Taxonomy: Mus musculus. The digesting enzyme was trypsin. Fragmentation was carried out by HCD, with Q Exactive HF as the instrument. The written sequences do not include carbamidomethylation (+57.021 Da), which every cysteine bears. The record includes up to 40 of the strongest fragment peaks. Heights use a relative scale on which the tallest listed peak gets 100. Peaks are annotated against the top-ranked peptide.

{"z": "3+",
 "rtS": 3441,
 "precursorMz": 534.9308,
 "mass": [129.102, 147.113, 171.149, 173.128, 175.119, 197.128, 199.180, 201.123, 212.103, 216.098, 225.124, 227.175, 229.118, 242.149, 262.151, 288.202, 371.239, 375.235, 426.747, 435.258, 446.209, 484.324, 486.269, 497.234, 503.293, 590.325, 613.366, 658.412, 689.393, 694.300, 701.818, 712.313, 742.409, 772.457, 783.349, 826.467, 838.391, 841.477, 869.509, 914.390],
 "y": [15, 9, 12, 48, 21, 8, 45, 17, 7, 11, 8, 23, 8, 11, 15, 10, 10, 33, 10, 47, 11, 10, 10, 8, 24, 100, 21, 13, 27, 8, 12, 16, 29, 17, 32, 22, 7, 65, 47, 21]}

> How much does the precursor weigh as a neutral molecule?
1601.771 Da. Working: subtract the proton mass 1.00728 from the m/z, then multiply by 3.

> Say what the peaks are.
y1 +R = 175.119 | y2 +S = 262.151 | y3 +L = 375.235 | y4 +Q = 503.293 | y5 +S = 590.325 | y6 +V = 689.393 | b2 +[Gln->pyro-Glu]-QL = 225.124 | b6 = 712.313 | b7 +A = 783.349 | b8 +M = 914.390 | y4-17 = 486.269 | b6-18 = 694.300 | a2 = 197.128 | int KDAM = 446.209

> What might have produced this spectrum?
[Gln->pyro-Glu]-QLDEKDAMVSQLSR
ID confidence: 99%